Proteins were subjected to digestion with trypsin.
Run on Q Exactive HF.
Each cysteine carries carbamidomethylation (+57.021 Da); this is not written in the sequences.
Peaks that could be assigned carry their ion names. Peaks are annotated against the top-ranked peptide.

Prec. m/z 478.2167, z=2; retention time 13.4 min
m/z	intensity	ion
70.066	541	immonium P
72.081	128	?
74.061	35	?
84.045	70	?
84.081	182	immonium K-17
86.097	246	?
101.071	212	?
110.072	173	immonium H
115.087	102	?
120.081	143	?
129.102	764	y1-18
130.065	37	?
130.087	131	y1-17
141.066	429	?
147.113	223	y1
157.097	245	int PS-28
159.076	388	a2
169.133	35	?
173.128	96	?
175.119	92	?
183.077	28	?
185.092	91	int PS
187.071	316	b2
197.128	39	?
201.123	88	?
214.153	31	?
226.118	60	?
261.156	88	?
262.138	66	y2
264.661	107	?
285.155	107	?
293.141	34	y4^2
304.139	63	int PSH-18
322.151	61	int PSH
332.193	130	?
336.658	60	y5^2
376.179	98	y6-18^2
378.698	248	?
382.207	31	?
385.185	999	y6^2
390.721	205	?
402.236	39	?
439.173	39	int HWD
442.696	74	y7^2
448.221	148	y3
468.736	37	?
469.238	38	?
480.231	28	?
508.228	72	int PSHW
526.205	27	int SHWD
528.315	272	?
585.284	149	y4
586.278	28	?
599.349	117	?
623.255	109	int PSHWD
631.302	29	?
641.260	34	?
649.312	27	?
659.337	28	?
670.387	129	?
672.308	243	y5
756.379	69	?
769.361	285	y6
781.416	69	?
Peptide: ADPSHWDK
Conf.: 99%
Chemical formula: C42H58N12O14
Calculated monoisotopic mass: 954.4195 Da
Mass error: -0.7 ppm
Bonds covered: 7 of 7
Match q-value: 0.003
Neutral mass: 954.419 Da